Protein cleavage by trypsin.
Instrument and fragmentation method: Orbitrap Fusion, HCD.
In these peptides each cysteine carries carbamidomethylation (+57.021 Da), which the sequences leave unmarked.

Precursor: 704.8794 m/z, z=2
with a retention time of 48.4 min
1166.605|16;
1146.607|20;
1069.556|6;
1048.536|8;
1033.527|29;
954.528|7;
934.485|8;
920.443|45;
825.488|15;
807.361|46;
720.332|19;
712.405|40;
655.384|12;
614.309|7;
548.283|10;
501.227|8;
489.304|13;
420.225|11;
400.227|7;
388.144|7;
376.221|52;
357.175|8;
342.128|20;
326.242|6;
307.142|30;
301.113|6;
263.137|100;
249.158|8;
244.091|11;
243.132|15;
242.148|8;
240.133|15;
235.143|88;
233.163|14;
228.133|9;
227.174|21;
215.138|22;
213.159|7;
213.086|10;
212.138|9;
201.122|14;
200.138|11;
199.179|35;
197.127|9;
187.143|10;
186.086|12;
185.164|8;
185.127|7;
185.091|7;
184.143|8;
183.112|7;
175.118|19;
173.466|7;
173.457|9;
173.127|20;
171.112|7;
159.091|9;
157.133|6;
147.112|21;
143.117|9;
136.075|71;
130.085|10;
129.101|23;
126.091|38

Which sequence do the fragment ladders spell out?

Neutral precursor mass: 1407.744 Da, from m/z 704.8794 at charge 2+.

y ladder (C-terminus first), start = water + proton (19.018):
y1 147.112: +128.094 = K
y2 307.142: +160.030 = C(+57.02)
y3 420.225: +113.083 = L/I
y4 548.283: +128.058 = Q
y6 720.332: +172.049 = perhaps D + G (order unknown)
y7 807.361: +87.029 = S
y8 920.443: +113.082 = L/I
y9 1033.527: +113.084 = L/I
y10 1146.607: +113.080 = L/I
From the final y ion to the full peptide (MH+): 262.14 = perhaps V + Y (order unknown)

b fragments, read from the N-terminus, starting with one proton (1.007):
b2 263.137: +262.130 = perhaps V + Y (order unknown)
b3 376.221: +113.084 = L/I
b4 489.304: +113.083 = L/I

These singly charged ions give only part of the sequence: (262.130 Da)LLLS(172.049 Da)QLCK. I and L are not distinguished.

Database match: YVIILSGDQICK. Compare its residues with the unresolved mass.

262.130 Da is YV, whose residues add up to 262.132.
172.049 Da is GD, whose residues add up to 172.048.
Whole peptide: calculated 1407.743 Da, measured 1407.744.

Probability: 99%
Interpreted peaks:
129.101 y1-18
130.085 y1-17
136.075 imm. Y
147.112 y1
173.127 internal-LS-28
183.112 internal-LS-18
185.164 internal-VI-28
199.179 internal-II-28
201.122 internal-LS
213.159 internal-VI
227.174 internal-II
235.143 a2
242.148 internal-QI
244.091 internal-DQ
263.137 b2
301.113 internal-GDQ
307.142 y2
326.242 internal-VII
357.175 internal-DQI
376.221 b3
388.144 internal-SGDQ
420.225 y3
489.304 b4
548.283 y4
720.332 y6
807.361 y7
920.443 y8
1033.527 y9
1146.607 y10